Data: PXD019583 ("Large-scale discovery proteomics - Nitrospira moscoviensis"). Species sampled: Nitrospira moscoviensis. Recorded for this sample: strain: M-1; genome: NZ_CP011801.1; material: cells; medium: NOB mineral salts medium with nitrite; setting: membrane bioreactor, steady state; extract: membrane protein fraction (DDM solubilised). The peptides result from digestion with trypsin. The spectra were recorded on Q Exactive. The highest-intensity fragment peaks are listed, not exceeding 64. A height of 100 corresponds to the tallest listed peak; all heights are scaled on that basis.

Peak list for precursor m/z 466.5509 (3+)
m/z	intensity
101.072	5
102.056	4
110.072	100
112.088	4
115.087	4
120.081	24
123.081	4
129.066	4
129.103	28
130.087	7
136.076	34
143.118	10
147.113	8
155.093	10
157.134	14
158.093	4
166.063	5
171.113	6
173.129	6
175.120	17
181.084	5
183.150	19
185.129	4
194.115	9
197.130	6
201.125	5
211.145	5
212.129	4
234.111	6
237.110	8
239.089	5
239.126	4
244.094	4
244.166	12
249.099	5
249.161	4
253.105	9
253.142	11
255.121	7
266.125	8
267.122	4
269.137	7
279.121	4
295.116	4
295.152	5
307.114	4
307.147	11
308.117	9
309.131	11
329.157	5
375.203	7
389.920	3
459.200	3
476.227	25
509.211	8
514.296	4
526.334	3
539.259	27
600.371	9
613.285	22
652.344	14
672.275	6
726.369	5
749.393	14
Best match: HQAGDYIHFN[Ammonia-loss]GR, probability 70%
Precursor neutral mass: 1396.631 Da
Peaks accounted for:
  175.120 y1
  329.157 y3
  476.227 y4
  613.285 y5
  307.147 y5^2
  726.369 y6
  266.125 b2
  509.211 b5
  672.275 b6
  158.093 y1-NH3
  459.200 y4-NH3
  249.099 b2-NH3
  129.066 AG internal
  244.094 AGD internal
  101.072 imm(Q)
  110.072 imm(H)
  112.088 imm(R-NH3)
  120.081 imm(F)
  136.076 imm(Y)